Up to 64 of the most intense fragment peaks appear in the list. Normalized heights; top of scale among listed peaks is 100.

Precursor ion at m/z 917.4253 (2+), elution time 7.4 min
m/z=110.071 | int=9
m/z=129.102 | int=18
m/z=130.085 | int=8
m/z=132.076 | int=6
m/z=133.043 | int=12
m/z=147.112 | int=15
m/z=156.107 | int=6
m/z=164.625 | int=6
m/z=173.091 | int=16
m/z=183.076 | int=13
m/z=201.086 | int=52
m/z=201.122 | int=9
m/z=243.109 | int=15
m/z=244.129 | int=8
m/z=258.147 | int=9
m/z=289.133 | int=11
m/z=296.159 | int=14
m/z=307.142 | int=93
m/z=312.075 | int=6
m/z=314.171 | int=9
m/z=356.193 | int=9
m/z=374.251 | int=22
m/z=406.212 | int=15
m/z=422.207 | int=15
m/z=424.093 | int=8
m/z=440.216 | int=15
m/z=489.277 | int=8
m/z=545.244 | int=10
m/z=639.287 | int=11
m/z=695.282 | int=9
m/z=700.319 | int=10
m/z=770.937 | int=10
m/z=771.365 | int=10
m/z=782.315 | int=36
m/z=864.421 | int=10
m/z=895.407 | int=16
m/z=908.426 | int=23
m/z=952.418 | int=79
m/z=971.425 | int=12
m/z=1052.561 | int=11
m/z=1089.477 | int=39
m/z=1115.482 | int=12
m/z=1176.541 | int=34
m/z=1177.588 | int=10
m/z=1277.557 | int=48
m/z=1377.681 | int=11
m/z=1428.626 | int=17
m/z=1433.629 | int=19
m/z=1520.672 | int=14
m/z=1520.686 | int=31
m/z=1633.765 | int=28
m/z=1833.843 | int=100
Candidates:
1) EALSGVTSHGLSC(cam)EVC(cam)K: 99%
PTMs: carbamidomethylation on C13 and carbamidomethylation on C16 | Molecular formula: C74H124N22O28S2 | Calculated monoisotopic mass: 1832.8397 Da | Precursor error: -2.0 ppm | Backbone bonds with an ion: 12 of 16 | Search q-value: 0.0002 | Neutral mass: 1832.836 Da | Residues the ladder does not order: E1-A2, G5-V6, T7-S8, C13-E14
Ion assignments:
147.112,y1
307.142,y2
406.212,y3
695.282,y5
782.315,y6
895.407,y7
952.418,y8
1089.477,y9
545.244,y9^2
1277.557,y11
639.287,y11^2
1433.629,y13
1520.686,y14
1633.765,y15
201.086,b2
314.171,b3
1428.626,b14
129.102,y1-H2O
130.085,y1-NH3
289.133,y2-H2O
183.076,b2-H2O
296.159,b3-H2O
440.216,b5-H2O
864.421,b9-H2O
173.091,a2
908.426,precursor-H2O^2
1833.843,precursor
201.122,int(LS)
244.129,int(SGV)
110.071,Imm-H
133.043,Imm-C(cam)

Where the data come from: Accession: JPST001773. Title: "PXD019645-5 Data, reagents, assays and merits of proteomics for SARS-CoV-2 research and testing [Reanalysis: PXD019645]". Proteins were cut into peptides with trypsin. Instrument | Orbitrap Fusion Lumos.